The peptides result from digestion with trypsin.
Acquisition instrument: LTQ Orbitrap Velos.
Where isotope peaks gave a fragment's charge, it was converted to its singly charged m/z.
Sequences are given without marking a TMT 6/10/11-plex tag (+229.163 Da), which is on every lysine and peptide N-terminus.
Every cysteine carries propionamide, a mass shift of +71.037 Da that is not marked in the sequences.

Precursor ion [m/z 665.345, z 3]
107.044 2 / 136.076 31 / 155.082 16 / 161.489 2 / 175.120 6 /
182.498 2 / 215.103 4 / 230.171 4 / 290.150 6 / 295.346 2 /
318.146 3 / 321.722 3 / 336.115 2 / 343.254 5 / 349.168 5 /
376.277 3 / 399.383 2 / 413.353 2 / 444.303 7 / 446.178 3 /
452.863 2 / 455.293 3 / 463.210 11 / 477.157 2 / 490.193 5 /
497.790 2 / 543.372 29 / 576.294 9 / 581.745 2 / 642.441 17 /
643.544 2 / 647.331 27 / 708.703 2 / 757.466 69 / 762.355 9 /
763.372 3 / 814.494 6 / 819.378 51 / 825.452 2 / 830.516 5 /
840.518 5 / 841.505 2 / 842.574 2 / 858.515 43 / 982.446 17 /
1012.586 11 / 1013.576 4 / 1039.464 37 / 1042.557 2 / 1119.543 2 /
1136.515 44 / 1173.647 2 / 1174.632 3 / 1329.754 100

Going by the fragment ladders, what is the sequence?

Converting the precursor at m/z 665.345 (3+) to neutral mass gives 1993.013 Da.

From a start of water plus a proton (19.018), the y ions read from the C-terminal end:
y1 175.120: +156.102 = R
y2 349.168: +174.048 = C(+71.04)
y3 463.210: +114.042 = N
y4 576.294: +113.084 = L/I
y5 647.331: +71.037 = A
y6 762.355: +115.024 = D
y7 819.378: +57.023 = G
y8 982.446: +163.068 = Y
y9 1039.464: +57.018 = G
y10 1136.515: +97.051 = P
Going from the last y ion to the whole peptide (MH+): 857.51 = a stretch that the mass alone does not identify

b series, N-terminal residue first, counted from a proton (1.007):
b1 343.254: +342.247 = L/I with the terminal +229.16
b2 444.303: +101.049 = T
b3 543.372: +99.069 = V
b4 642.441: +99.069 = V
b5 757.466: +115.025 = D
b6 858.515: +101.049 = T
b8 1012.586: +154.071 = a mass that would fit G + P

Peptide match LTVVDTPGYGDAINCR; calc. mass 1993.014 Da. Caveat: nothing in these steps tells L from I.

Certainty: 0.99
Fragment annotation:
136.076	imm Y
155.082	int(PG)
175.120	y1
215.103	int(VD)
230.171	tag ion
318.146	int(PGY)
343.254	b1
349.168	y2
444.303	b2
446.178	y3-NH3
463.210	y3
490.193	int(PGYGD)
543.372	b3
576.294	y4
642.441	b4
647.331	y5
757.466	b5
762.355	y6
819.378	y7
830.516	a6
858.515	b6
982.446	y8
1012.586	b8
1039.464	y9
1136.515	y10